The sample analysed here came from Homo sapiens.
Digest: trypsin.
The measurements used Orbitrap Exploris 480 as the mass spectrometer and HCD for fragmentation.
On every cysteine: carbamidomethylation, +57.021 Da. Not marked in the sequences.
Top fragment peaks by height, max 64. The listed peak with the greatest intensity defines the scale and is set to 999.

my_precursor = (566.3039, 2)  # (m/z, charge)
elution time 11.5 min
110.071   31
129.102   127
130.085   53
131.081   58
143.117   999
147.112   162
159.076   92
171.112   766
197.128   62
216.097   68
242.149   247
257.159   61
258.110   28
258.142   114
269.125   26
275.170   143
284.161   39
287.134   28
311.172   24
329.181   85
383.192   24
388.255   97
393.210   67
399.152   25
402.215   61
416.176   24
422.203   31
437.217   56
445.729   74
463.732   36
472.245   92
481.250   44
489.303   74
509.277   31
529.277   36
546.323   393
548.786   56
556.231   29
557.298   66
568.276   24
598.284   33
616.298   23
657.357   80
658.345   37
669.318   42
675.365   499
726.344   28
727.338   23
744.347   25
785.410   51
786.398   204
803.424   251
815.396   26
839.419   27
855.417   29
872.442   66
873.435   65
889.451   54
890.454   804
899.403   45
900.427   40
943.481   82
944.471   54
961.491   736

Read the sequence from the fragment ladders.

The precursor is at m/z 566.3039, its charge is 2+, and its neutral mass is 1130.593 Da.

Reading the y ions from the C-terminus, with water plus a proton (19.018) as the start:
y1 147.112: +128.094 = K
y2 275.170: +128.058 = Q
y3 388.255: +113.085 = L/I
y4 489.303: +101.048 = T
y5 546.323: +57.020 = G
y6 675.365: +129.042 = E
y7 803.424: +128.059 = Q
y8 890.454: +87.030 = S
y9 961.491: +71.037 = A
The last y ion falls 170.11 short of MH+, which corresponds to maybe A + V, or G + L/I; order not shown

The b-ion series, read from the N-terminus, with a start of 1.007 (one proton):
b2 171.112: +170.105 = maybe A + V, or G + L/I; order not shown
b3 242.149: +71.037 = A
b4 329.181: +87.032 = S
b? 744.347: +415.166 = residues left unassigned
Remaining mass between the last b ion and MH+ - H2O: 369.24 = residues left unassigned

These steps get as far as [gap 170.105]ASQEGTLQK, leaving the gaps open. L = Leu or Ile.

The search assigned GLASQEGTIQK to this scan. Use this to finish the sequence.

- GL: calculated 170.106, observed 170.105
Calculated mass 1130.593 Da; observed 1130.593 Da.

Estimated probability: 99%
Peak labels: {"y1": 147.112, "y2": 275.170, "y3": 388.255, "y4": 489.303, "y5": 546.323, "y6": 675.365, "y7": 803.424, "y7++": 402.215, "y8": 890.454, "y8++": 445.729, "y9": 961.491, "y9++": 481.250, "b2": 171.112, "b3": 242.149, "b4": 329.181, "b8": 744.347, "y1-H2O": 129.102, "y1-NH3": 130.085, "y2-H2O": 257.159, "y2-NH3": 258.142, "y6-H2O": 657.357, "y7-H2O": 785.410, "y7-NH3": 786.398, "y7-H2O++": 393.210, "y8-H2O": 872.442, "y8-NH3": 873.435, "y8-NH3++": 437.217, "y9-H2O": 943.481, "y9-NH3": 944.471, "y9-H2O++": 472.245, "y10-NH3++": 529.277, "b4-H2O": 311.172, "b6-H2O": 568.276, "b8-H2O": 726.344, "b9-H2O": 839.419, "a2": 143.117, "p-H2O++": 557.298, "internal-AS-CO": 131.081, "internal-AS": 159.076, "internal-SQ": 216.097, "internal-QE": 258.110, "internal-ASQ-H2O": 269.125, "internal-ASQ": 287.134, "internal-ASQE": 416.176}